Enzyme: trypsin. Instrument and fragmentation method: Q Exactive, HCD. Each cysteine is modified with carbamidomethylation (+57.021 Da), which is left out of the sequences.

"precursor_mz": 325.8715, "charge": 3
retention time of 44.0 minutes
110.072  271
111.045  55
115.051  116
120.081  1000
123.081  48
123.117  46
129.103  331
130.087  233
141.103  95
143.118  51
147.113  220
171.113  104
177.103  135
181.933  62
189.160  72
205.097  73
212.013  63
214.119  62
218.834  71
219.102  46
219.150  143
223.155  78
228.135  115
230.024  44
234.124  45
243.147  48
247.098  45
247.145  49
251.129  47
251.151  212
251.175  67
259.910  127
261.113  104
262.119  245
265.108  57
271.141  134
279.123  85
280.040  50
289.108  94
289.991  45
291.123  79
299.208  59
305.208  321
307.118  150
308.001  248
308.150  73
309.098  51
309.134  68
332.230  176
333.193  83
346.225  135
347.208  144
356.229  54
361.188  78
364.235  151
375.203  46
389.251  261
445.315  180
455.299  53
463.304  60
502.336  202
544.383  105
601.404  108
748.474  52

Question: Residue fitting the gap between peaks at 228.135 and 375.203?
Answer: The gap amounts to 147.068; the matching residue is phenylalanine (F) at residue mass 147.068.

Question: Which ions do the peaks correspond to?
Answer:
147.113	y1 +K
389.251	y2 +K(gg)
502.336	y3 +L
601.404	y4 +V
748.474	y5 +F
171.113	b2 +LG
228.135	b3 +G
375.203	b4 +F
129.103	y1-H2O
130.087	y1-NH3
143.118	a2
347.208	a4
262.119	internal GGF
361.188	internal GGFV
455.299	internal VLK(gg)
120.081	immonium F

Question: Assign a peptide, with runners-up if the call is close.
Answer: LGGFVLK(gg)K (99%)

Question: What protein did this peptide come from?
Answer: Sacsin (SACS, Q9NZJ4), residues 847 to 854.

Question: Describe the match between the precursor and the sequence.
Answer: Error in ppm: +1.4 (calculated m/z 325.8710).

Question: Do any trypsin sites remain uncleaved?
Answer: No.

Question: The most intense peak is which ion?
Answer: m/z 120.081, ion immonium F, the immonium ion of phenylalanine.